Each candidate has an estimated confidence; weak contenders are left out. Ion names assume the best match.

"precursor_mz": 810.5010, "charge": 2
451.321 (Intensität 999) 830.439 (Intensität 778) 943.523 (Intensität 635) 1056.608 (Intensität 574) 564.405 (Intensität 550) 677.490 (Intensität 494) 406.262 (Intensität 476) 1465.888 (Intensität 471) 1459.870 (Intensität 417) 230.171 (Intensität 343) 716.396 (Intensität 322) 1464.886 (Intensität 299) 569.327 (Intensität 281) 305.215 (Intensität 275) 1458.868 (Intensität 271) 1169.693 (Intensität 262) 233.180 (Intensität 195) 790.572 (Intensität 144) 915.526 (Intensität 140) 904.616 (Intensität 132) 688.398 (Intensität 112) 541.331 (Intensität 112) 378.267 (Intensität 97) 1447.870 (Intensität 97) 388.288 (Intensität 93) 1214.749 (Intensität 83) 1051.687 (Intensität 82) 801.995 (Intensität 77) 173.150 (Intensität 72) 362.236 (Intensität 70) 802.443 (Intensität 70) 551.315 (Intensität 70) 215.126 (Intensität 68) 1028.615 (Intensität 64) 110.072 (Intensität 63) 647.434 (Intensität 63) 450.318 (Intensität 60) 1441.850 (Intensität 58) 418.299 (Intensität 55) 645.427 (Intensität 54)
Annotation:
* 305.215 = whole tag
* 378.267 = a1
* 406.262 = b1
* 451.321 = y1
* 541.331 = a2
* 551.315 = b2-H2O
* 564.405 = y2
* 569.327 = b2
* 677.490 = y3
* 688.398 = a3
* 716.396 = b3
* 790.572 = y4
* 801.995 = p-NH3^2
* 802.443 = a4
* 830.439 = b4
* 904.616 = y5
* 915.526 = a5
* 943.523 = b5
* 1028.615 = a6
* 1051.687 = y6
* 1056.608 = b6
* 1169.693 = b7
* 1214.749 = y7
Best match: [+304.2071]-TYFNILIK[+304.2071]
Estimated probability: 90%
Alternative assignments: none
Molecular formula: C66[13C]14H128N12[15N]4O18; Share of listed intensity explained: 71%; Backbone bonds with an ion: 7 of 7; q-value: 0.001; From protein: Nardilysin (NRDC, O43847); Position in protein: 801-808; Organism: Homo sapiens; Neutral mass: 1618.987 Da; Order taken from the database: none

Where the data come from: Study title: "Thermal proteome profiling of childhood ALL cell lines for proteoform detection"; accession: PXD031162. Organism: Homo sapiens. Sample conditions: material: cells; health: childhood B cell precursor acute lymphoblastic leukemia; extract: soluble protein after heat treatment; fraction: 57. The proteins had been digested by trypsin. The mass spectrometer used was Q Exactive HF, with HCD as the fragmentation method.